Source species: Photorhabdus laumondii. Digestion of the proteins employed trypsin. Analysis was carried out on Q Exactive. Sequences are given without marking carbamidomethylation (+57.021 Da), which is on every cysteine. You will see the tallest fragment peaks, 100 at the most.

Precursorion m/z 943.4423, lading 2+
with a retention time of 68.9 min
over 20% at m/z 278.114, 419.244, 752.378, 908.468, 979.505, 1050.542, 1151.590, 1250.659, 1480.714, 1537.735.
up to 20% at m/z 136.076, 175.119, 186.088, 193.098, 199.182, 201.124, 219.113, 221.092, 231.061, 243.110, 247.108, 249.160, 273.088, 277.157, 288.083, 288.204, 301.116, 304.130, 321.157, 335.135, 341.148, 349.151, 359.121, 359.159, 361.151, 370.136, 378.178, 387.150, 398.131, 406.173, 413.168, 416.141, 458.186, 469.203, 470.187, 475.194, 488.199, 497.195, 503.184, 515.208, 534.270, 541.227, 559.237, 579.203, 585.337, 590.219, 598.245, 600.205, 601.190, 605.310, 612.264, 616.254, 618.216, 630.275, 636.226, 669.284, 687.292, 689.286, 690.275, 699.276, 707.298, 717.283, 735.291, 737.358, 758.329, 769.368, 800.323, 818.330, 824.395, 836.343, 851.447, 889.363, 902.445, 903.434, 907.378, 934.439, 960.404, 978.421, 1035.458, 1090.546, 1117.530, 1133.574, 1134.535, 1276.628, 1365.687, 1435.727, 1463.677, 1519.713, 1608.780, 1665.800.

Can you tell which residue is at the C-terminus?
The residue is arginine (R).

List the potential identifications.
GYGAGN[+0.9840]DVTAAGVFADMLR
Estimated confidence: near certain

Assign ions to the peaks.
y1 at 175.119, y2 at 288.204, y3 at 419.244, y4 at 534.270, y5 at 605.310, y6 at 752.378, y7 at 851.447, y8 at 908.468, y9 at 979.505, y10 at 1050.542, y11 at 1151.590, y12 at 1250.659, y13 at 1365.687, y14 at 1480.714, y15 at 1537.735, y15²⁺ at 769.368, y16 at 1608.780, y17 at 1665.800, b2 at 221.092, b3 at 278.114, b4 at 349.151, b5 at 406.173, b7 at 636.226, b8 at 735.291, b9 at 836.343, b10 at 907.378, b11 at 978.421, y11-H2O at 1133.574, y14-NH3 at 1463.677, y15-H2O at 1519.713, y17-H2O²⁺ at 824.395, b6-H2O at 503.184, b7-H2O at 618.216, b8-H2O at 717.283, b9-H2O at 818.330, b10-H2O at 889.363, b11-H2O at 960.404, a2 at 193.098, a4 at 321.157, a5 at 378.178, a8 at 707.298, p-H2O²⁺ at 934.439, internal GAG at 186.088, internal VT at 201.124, internal FA at 219.113, internal N[+0.9840]D at 231.061, internal GN[+0.9840]D at 288.083, internal GAGN[+0.9840] at 301.116, internal AGN[+0.9840]D at 359.121, internal GN[+0.9840]DV at 387.150, imm. Y at 136.076

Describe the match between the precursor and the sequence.
Referenced to the computed m/z of 943.4411, the error is +1.3 ppm.